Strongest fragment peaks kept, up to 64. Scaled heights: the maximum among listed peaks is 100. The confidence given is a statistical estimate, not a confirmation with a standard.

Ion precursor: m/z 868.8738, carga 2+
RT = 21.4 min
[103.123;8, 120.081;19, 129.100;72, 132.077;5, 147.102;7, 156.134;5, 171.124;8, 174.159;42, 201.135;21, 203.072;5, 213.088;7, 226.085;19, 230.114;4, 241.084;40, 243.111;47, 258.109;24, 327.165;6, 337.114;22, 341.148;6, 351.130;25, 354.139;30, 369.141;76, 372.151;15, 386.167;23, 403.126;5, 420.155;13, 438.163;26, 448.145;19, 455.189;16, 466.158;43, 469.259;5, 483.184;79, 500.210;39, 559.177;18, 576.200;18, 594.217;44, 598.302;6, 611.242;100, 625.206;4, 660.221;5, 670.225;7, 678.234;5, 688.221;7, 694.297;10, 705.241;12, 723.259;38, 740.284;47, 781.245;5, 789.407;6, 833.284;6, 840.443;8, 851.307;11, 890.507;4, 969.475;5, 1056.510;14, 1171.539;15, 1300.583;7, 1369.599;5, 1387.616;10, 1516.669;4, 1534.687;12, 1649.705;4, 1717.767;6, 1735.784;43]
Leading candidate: SDFSEDSENKEFFR 90%
Molecular formula: C75H105N19O29 | Theoretical neutral mass: 1735.7326 Da | Intensity explained: 10% | Bond coverage: 10 of 13 | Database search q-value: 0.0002 | Measured neutral mass: 1735.733 Da
Fragment ions: 120.081 -> imm. F; 469.259 -> y3; 598.302 -> y4; 694.297 -> y11^2; 840.443 -> y6; 969.475 -> y7; 1056.510 -> y8; 1171.539 -> y9; 1300.583 -> y10; 1369.599 -> y11-H2O; 1387.616 -> y11; 1516.669 -> y12-H2O; 1534.687 -> y12; 1649.705 -> y13

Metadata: Digestion was done with trypsin.